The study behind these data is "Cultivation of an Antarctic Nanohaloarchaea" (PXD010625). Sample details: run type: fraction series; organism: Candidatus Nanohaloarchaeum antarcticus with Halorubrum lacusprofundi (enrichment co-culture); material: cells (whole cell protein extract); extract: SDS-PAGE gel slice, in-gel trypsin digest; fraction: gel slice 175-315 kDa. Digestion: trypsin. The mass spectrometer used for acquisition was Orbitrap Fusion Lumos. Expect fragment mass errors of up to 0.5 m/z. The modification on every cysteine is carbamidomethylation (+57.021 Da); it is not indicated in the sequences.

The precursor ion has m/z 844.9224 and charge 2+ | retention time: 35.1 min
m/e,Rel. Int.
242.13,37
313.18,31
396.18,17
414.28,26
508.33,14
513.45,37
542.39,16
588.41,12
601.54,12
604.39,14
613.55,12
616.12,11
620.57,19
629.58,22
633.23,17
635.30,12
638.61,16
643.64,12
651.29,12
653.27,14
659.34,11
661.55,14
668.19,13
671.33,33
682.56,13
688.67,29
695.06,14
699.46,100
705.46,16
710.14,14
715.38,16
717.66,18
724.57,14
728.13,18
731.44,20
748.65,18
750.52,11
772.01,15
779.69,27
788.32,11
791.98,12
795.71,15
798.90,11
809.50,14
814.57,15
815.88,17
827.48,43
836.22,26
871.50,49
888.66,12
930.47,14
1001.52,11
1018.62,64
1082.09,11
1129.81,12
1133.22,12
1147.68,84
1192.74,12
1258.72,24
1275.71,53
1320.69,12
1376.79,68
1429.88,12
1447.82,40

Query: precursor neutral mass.
It comes to 1687.830 Da, via (m/z − 1.00728) × 2.

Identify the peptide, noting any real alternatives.
[+42.0106]-AQATQEFGDWPLKR
How sure: high

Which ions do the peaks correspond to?
513.45 [y4], 699.46 [y5], 814.57 [y6], 871.50 [y7], 1018.62 [y8], 1147.68 [y9], 1275.71 [y10], 638.61 [y10++], 1376.79 [y11], 1447.82 [y12], 724.57 [y12++], 242.13 [b2], 313.18 [b3], 414.28 [b4], 542.39 [b5], 671.33 [b6], 682.56 [y5-NH3], 1258.72 [y10-NH3], 396.18 [b4-H2O], 653.27 [b6-H2O], 836.22 [parent-H2O++]

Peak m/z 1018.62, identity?
m/z 1018.62 corresponds to y8, i.e. the last 8 residues (FGDWPLKR), charge 1+.

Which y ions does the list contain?
y4, y5, y6, y7, y8, y9, y10, y11 and y12.

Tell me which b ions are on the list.
b2, b3, b4, b5 and b6.

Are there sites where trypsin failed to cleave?
1 missed: after K13.